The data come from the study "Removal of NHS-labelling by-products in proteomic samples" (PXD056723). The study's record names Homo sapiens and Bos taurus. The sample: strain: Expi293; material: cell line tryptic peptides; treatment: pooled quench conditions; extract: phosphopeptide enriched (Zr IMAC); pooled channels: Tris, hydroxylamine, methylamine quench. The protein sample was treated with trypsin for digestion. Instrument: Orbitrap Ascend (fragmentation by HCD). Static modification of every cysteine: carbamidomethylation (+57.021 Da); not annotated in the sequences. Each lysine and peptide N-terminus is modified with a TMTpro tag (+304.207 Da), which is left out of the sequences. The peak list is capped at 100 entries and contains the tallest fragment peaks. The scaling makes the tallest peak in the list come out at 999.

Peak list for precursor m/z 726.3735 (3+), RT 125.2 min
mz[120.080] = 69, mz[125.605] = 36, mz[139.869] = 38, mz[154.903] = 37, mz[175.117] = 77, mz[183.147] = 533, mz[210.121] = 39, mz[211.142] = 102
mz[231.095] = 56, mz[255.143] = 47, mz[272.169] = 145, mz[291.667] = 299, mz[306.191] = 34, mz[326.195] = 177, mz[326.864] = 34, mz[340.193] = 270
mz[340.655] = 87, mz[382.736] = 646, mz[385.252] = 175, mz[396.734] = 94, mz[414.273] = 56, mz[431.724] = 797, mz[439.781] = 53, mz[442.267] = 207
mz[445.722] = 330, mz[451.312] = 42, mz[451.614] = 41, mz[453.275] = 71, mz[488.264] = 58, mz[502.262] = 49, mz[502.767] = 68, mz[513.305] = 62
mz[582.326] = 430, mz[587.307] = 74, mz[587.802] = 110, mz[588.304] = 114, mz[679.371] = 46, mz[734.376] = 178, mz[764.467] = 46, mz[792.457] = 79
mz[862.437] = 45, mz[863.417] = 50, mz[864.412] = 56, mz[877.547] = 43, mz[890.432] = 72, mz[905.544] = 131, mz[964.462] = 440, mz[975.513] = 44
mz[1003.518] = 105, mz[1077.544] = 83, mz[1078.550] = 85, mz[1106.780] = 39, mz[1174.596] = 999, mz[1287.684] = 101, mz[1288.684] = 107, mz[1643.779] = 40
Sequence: HAS(ph)PILPITEFSDIPR
Confidence: almost certain, 99%
Not ruled out: none in contention
Formula: C90[13C]7H155N22[15N]2O30P | Precursor error: -12.3 ppm | Share of listed intensity explained: 72% | Backbone bonds with an ion: 13 of 15 | Source protein: Lamina-associated polypeptide 2, isoforms beta/gamma (TMPO, P42167) | Organism: Homo sapiens | Order not shown by the fragments: P4-I5, S12-D13
Peak assignments:
  1174.596 y(10)
  183.147 int. PI-CO
  964.462 y(8)
  582.326 b(3)-H3PO4
  445.722 b(5) 2+
  291.667 b(3)-H3PO4 2+
  340.193 b(4)-H3PO4 2+
  442.267 b(1)
  734.376 y(6)
  385.252 y(3)
  272.169 y(2)
  905.544 b(6)-H3PO4
  588.304 y(10) 2+ M+1
  587.802 y(10) 2+
  1288.684 y(11) M+1
  1003.518 b(6)
  211.142 int. PI
  1287.684 y(11)
  396.734 b(5)-H3PO4 2+
  340.655 b(3) 2+
  1078.550 y(9) M+1
  1077.544 y(9)
  792.457 b(5)-H3PO4
  175.117 y(1)
  587.307 y(5)
  890.432 b(5)
  453.275 b(6)-H3PO4 2+
  120.080 imm F
  513.305 b(2)
  231.095 int. TE
  414.273 a(1)
  864.412 y(7) M+1
  863.417 y(7)
  502.262 b(6) 2+
  255.143 y(2)-NH3
  679.371 b(4)-H3PO4
  862.437 a(5)